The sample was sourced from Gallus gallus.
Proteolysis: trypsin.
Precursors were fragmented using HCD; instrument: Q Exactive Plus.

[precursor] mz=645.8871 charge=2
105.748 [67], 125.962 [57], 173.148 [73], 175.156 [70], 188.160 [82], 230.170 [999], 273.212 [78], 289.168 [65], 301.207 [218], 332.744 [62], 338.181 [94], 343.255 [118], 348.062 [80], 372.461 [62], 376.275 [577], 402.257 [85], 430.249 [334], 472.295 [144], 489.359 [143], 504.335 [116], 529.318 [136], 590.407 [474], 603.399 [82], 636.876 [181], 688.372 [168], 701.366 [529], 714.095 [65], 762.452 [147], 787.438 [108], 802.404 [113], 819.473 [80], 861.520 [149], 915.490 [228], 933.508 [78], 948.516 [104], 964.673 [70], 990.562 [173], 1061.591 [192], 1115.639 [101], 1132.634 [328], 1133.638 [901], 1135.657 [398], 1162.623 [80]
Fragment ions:
cleaved tag: 230.170
a1: 273.212
b1: 301.207
y1: 376.275
a2: 402.257
b2: 430.249
y2: 489.359
b3: 529.318
y3: 590.407
prec-H2O 2+: 636.876
b5: 701.366
y5: 762.452
b6: 802.404
y6: 861.520
b7: 915.490
y7: 990.562
Proposed sequence: [TMT6plex]-AEVGDTIK[TMT6plex]
Estimated probability: 0.99
Intensity explained: 54% | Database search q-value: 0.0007 | Source protein: Ceruloplasmin (HEPH, A0A8V0YZM3) | Residues the ladder does not order: G4-D5